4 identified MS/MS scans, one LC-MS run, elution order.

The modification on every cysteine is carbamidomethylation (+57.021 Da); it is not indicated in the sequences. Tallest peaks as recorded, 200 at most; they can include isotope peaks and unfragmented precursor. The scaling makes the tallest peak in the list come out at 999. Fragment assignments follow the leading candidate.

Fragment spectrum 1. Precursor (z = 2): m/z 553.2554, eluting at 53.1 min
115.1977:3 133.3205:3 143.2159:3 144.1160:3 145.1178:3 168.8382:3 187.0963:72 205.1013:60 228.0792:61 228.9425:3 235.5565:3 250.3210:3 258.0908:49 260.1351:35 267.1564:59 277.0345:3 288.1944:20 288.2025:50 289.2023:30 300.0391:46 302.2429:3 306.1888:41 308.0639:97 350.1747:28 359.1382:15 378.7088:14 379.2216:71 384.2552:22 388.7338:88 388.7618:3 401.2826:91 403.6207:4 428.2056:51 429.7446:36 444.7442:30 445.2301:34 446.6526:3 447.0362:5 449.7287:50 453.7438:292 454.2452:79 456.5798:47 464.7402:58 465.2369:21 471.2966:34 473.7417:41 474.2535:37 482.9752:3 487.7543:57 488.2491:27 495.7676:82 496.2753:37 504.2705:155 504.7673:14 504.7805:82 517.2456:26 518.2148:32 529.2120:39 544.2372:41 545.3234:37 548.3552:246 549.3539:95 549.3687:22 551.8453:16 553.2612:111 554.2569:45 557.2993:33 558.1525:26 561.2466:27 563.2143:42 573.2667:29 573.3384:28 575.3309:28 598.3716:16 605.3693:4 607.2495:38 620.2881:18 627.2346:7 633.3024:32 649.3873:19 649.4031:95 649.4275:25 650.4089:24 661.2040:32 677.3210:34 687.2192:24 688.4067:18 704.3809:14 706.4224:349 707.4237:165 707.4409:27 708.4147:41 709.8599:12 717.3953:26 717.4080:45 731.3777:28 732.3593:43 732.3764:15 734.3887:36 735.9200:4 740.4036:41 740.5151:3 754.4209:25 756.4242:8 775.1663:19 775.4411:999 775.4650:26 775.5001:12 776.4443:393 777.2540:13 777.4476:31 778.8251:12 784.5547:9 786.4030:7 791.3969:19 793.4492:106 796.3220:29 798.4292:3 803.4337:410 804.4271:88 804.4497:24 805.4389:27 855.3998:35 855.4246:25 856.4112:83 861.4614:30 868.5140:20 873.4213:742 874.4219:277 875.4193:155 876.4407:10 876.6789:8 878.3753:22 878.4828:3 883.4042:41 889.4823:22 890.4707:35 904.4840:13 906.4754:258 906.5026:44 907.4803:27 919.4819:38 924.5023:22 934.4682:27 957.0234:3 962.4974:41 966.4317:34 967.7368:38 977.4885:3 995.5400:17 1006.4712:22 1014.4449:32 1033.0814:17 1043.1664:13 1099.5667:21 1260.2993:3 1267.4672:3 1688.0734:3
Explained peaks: y2 +LR at 288.2025 | y3 +L at 401.2826 | y4 +F at 548.3552 | y5 +T at 649.4031 | y6 +G at 706.4224 | y7 +S[Phospho] at 873.4213 | y3-17 at 384.2552 | y6-18 at 688.4067 | y7-98 at 775.4411 | y7-18(2+) at 428.2056 | y8-98(2+) at 453.7438 | b4-98 at 359.1382 | b6-98 at 607.2495 | b6-18 at 687.2192 | a2 at 205.1013 | p-98(2+) at 504.2705 | p(2+) at 553.2612 | y8-98(2+) M+1 at 454.2452 | p-98(2+) M+1 at 504.7673 | y4 M+1 at 549.3539 | y5 M+1 at 650.4089 | y6 M+1 at 707.4237 | y7-98 M+1 at 776.4443 | y7-98 M+2 at 777.4476 | y7 M+1 at 874.4219 | y7 M+2 at 875.4193
Suggested sequence: TMS[Phospho]GTFLLR (99%)

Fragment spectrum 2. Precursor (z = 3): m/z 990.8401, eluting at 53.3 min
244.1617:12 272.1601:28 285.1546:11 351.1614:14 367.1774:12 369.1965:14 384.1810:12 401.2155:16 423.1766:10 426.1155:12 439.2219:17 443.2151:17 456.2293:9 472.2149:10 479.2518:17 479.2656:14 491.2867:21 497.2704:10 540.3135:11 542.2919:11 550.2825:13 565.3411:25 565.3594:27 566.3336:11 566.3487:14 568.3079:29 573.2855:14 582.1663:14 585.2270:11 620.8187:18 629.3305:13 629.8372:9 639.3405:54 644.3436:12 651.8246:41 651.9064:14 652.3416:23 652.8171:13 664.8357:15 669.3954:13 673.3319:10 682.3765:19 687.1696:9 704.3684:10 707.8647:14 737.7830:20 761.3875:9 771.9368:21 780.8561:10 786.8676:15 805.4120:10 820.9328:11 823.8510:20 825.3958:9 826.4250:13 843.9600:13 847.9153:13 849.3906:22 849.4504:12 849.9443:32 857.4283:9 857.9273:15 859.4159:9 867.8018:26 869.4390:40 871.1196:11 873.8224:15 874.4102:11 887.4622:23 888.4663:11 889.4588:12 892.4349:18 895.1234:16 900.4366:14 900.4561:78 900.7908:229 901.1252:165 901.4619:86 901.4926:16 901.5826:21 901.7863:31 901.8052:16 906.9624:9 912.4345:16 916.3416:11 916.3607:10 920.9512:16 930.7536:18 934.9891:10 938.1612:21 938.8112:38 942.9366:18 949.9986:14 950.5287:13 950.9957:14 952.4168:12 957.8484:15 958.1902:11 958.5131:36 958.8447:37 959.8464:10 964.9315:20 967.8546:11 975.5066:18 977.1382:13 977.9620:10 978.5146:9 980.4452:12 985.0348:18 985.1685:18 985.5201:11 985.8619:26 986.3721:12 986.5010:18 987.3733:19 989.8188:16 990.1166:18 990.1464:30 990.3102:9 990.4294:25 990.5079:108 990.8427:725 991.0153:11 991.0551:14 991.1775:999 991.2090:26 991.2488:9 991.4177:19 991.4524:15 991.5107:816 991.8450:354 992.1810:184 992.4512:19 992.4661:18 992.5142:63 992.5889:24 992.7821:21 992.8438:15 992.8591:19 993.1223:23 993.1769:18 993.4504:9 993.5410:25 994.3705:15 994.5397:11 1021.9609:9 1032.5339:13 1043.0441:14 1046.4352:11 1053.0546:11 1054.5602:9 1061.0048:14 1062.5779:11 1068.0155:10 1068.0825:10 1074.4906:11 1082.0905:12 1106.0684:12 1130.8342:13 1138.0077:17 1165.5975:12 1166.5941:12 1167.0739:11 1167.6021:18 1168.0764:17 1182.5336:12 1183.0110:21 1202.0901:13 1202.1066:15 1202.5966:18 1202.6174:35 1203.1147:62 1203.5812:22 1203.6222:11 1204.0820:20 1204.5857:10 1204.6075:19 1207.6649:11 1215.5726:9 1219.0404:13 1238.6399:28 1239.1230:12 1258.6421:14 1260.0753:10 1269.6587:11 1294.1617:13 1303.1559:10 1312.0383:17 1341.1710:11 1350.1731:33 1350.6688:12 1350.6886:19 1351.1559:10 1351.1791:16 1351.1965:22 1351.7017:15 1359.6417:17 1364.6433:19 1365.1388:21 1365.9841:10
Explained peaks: y5 at 565.3411 | y8(2+) +PYR at 491.2867 | y11(2+) +PGS[Phospho] at 651.8246 | y14(2+) +PLK at 820.9328 | y15(2+) +G at 849.4504 | y21(2+) at 1166.5941 | y22(2+) +A at 1202.1066 | y25(3+) +PQA at 900.4561 | y26(3+) +L at 938.1612 | b3 +ASL at 272.1601 | b5 +PQ at 497.2704 | b6 +A at 568.3079 | b7 +A at 639.3405 | b9 +TF at 887.4622 | b23(2+) at 1203.5812 | b26(2+) +PPV at 1350.1731 | y14-98(2+) at 771.9368 | y16-98(2+) at 843.9600 | y19-98(2+) at 993.5410 | b5-18 at 479.2656 | b9-18 at 869.4390 | b17-17(2+) at 826.4250 | b20-18(2+) at 986.5010 | b24-98(2+) at 1203.1147 | b26-18(2+) at 1341.1710 | a3 at 244.1617 | a6 at 540.3135 | p-17(3+) at 985.1685 | p(3+) at 990.8427 | y5 M+1 at 566.3487 | b9 M+1 at 888.4663 | y25(3+) M+1 at 900.7908 | y25(3+) M+2 at 901.1252 | y25(3+) M+3 at 901.4619 | p(3+) M+1 at 991.1775 | y22(2+) M+1 at 1202.6174 | b24-98(2+) M+1 at 1203.6222 | b23(2+) M+1 at 1204.0820 | b23(2+) M+2 at 1204.5857 | b26(2+) M+1 at 1350.6688 | b26(2+) M+2 at 1351.1791
Suggested sequence: ASLPQAATFGELSGPLKPGS[Phospho]PYRPPVPR (90%)

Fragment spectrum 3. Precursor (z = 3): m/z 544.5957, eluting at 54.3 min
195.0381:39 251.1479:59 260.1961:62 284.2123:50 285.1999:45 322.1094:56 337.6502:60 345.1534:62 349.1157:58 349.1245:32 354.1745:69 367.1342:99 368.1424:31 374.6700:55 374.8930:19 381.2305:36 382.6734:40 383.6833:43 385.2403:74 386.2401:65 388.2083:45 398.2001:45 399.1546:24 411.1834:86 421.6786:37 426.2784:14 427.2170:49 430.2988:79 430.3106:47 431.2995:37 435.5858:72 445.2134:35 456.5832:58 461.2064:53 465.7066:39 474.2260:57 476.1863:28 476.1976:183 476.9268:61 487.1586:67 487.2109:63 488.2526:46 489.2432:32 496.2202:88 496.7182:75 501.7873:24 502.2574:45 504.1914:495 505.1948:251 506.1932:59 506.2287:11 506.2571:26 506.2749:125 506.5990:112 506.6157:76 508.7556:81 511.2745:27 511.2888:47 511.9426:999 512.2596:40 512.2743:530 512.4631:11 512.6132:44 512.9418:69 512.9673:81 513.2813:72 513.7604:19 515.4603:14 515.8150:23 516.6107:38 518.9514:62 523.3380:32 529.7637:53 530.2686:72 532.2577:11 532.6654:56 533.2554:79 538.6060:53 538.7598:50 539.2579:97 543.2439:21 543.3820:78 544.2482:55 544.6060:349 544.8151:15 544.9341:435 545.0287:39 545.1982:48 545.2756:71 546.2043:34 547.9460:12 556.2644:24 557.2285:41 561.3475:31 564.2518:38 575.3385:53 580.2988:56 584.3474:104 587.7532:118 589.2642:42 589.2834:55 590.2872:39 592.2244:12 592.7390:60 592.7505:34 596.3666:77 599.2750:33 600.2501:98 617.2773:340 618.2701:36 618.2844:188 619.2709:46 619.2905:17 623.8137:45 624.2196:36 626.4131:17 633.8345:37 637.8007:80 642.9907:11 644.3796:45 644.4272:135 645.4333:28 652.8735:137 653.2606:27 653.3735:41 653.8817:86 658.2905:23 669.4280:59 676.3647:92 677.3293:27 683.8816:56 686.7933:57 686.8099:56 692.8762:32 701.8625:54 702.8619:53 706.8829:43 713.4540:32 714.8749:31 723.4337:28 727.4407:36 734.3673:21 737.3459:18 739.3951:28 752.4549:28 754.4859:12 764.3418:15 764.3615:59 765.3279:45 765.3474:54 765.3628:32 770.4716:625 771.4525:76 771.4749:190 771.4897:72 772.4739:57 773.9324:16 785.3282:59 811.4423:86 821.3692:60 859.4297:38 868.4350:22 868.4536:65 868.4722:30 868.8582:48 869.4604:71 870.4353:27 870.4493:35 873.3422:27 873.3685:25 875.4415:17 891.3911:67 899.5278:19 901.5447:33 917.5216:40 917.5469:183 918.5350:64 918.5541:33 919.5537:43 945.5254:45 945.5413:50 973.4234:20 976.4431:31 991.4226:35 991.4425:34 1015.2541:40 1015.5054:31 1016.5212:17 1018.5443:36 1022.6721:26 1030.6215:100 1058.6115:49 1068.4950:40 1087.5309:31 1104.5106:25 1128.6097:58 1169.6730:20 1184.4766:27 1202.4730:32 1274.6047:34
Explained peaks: y2 +IK at 260.1961 | y4 +LG at 430.2988 | y6 +TL at 644.4272 | y7 +S[Phospho] at 811.4423 | y8 +G at 868.4536 | y9 +F at 1015.5054 | y10 +L at 1128.6097 | y12(2+) +HH at 701.8625 | y13(3+) +N at 506.2571 | b3 +DNH at 367.1342 | b4 +H at 504.1914 | b5 +L at 617.2773 | b6 +F at 764.3615 | b6(2+) at 382.6734 | b7 +G at 821.3692 | b7(2+) at 411.1834 | b10 +S[Phospho]TL at 1202.4730 | b11(2+) +L at 658.2905 | b12(2+) +G at 686.8099 | y6-18 at 626.4131 | y7-98 at 713.4540 | y8-98 at 770.4716 | y9-98 at 917.5469 | y10-98 at 1030.6215 | y10-98(2+) at 515.8150 | y11-98(2+) at 584.3474 | y12-98(2+) at 652.8735 | b3-18 at 349.1245 | b4-17 at 487.1586 | b5-18 at 599.2750 | b5-17 at 600.2501 | b9-98 at 991.4425 | b9-98(2+) at 496.2202 | b10-98 at 1104.5106 | b10-18 at 1184.4766 | b10-18(2+) at 592.7390 | b12-98 at 1274.6047 | a4 at 476.1976 | a5 at 589.2834 | p-98(3+) at 511.9426 | p-18(3+) at 538.6060 | internal HL at 251.1479 | internal TLLG at 385.2403 | internal HHL at 388.2083 | y4 M+1 at 431.2995 | b9-98(2+) M+1 at 496.7182 | b4 M+1 at 505.1948 | b4 M+2 at 506.1932 | p-98(3+) M+1 at 512.2743 | p-98(3+) M+2 at 512.6132 | a5 M+1 at 590.2872 | b5 M+1 at 618.2844 | b5 M+2 at 619.2905 | y6 M+1 at 645.4333 | y12-98(2+) M+1 at 653.3735 | b6 M+1 at 765.3628 | y8-98 M+1 at 771.4749 | y8-98 M+2 at 772.4739 | y8 M+1 at 869.4604 | y9-98 M+1 at 918.5541
Suggested sequence: DNHHLFGS[Phospho]TLLGIK (95%) / DNHHLFGST[Phospho]LLGIK (5%)

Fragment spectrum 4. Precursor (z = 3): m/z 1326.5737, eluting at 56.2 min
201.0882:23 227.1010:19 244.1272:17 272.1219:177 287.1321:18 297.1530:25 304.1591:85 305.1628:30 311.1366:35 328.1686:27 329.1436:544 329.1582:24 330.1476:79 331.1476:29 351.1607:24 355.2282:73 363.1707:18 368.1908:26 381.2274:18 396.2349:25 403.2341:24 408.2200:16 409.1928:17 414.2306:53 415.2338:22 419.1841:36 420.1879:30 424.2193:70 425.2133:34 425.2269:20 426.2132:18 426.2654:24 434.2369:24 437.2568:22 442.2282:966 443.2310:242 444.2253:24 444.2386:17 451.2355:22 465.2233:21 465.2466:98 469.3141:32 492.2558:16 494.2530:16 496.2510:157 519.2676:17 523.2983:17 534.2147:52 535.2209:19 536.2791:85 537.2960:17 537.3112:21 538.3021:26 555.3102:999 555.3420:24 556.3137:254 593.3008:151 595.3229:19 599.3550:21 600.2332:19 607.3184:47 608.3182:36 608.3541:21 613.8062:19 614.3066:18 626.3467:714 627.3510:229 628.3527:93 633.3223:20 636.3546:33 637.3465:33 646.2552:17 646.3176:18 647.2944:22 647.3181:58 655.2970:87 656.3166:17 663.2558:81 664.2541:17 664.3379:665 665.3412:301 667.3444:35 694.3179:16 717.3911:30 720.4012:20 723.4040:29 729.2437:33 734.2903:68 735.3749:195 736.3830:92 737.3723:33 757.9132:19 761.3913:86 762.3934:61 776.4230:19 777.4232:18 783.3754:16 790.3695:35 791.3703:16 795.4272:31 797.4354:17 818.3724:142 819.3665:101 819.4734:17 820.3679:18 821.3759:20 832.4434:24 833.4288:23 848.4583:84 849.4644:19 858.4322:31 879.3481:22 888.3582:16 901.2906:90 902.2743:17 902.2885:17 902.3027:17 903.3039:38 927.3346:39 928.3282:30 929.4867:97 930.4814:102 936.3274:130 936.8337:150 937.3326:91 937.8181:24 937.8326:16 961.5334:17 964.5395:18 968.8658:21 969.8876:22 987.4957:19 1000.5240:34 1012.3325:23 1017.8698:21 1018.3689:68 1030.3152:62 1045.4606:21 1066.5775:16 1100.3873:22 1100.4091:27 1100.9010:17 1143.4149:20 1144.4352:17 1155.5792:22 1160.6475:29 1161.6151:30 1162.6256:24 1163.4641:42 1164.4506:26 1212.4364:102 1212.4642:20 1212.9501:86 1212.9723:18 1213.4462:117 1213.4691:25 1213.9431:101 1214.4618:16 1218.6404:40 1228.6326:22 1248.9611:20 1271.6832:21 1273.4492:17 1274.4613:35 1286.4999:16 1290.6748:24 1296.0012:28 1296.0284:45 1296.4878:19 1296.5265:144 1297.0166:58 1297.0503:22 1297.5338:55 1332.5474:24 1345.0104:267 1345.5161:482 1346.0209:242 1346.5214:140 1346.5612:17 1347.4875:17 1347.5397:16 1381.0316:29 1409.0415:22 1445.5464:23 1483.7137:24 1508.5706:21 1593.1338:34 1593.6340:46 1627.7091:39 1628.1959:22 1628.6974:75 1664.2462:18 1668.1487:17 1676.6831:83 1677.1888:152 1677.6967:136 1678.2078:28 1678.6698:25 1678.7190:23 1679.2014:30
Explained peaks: y2 +ER at 304.1591 | y3 +D at 419.1841 | y4 +D at 534.2147 | y5 +E at 663.2558 | y6 +A at 734.2903 | y7 +S[Phospho] at 901.2906 | y8 +E at 1030.3152 | y9 +L at 1143.4149 | y15(2+) at 936.3274 | y16(2+) +Y at 1017.8698 | y19(2+) +PEY at 1212.4364 | y22(2+) +PPA at 1345.0104 | y24(2+) +GA at 1409.0415 | y26(2+) +QA at 1508.5706 | y30(2+) at 1676.6831 | b2 +[Acetyl]-SA at 201.0882 | b3 +A at 272.1219 | b4 +G at 329.1436 | b5 +L at 442.2282 | b6 +L at 555.3102 | b7 +A at 626.3467 | b8 +P at 723.4040 | b13 at 1161.6151 | b14 +G at 1218.6404 | y2-17 at 287.1321 | y8-18 at 1012.3325 | y15-18(2+) at 927.3346 | y16-98(2+) at 968.8658 | y19-98(2+) at 1163.4641 | y22-98(2+) at 1296.0284 | y30-98(2+) at 1627.7091 | y30-17(2+) at 1668.1487 | b4-18 at 311.1366 | b5-18 at 424.2193 | b6-18 at 537.2960 | b9-18 at 776.4230 | b15-18 at 1271.6832 | a3 at 244.1272 | a5 at 414.2306 | internal PE at 227.1010 | internal PAQ at 297.1530 | internal APAQ at 368.1908 | internal PAQAG at 425.2133 | internal PAQAGA at 496.2510 | internal PAPAQA at 536.2791 | y2 M+1 at 305.1628 | b4 M+1 at 330.1476 | b4 M+2 at 331.1476 | a5 M+1 at 415.2338 | b5-18 M+1 at 425.2269 | internal PAQAG M+1 at 426.2132 | b5 M+1 at 443.2310 | b5 M+2 at 444.2386 | y4 M+1 at 535.2209 | b6 M+1 at 556.3137 | b7 M+1 at 627.3510 | b7 M+2 at 628.3527 | y5 M+1 at 664.2541 | b9-18 M+1 at 777.4232 | y7 M+1 at 902.2885 | y15(2+) M+1 at 936.8337 | y15(2+) M+2 at 937.3326 | y15(2+) M+3 at 937.8326 | b13 M+1 at 1162.6256 | y22(2+) M+1 at 1345.5161 | y22(2+) M+2 at 1346.0209 | y22(2+) M+3 at 1346.5214 | y30(2+) M+1 at 1677.1888 | y30(2+) M+2 at 1677.6967 | y30(2+) M+3 at 1678.2078
Suggested sequence: [Acetyl]-SAAGLLAPAPAQAGAPPAPEYYPEEDEELES[Phospho]AEDDER (99%)

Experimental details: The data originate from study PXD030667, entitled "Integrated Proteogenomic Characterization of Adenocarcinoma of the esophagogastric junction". Sample species: Homo sapiens. Enzymatic digestion was performed using trypsin. Acquired on autoflex.